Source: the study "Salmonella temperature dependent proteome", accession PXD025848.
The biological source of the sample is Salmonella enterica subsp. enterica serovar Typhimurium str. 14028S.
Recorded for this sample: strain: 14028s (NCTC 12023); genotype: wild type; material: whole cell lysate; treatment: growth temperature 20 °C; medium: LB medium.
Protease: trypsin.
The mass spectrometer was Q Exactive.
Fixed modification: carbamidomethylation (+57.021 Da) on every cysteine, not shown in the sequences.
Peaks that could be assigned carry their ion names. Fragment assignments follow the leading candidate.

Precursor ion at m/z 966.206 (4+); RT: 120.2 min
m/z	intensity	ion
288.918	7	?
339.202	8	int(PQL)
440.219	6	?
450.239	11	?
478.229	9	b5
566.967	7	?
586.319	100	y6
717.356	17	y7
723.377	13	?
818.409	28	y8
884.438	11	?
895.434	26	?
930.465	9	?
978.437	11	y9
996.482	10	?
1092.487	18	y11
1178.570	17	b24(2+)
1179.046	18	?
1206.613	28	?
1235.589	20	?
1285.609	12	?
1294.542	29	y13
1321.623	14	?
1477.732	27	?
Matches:
#1 TGVGYPQLSAVIECADAAHGLGGMIVSDGGCTMPGDVAK: 0.60
Neutral mass: 3860.795 Da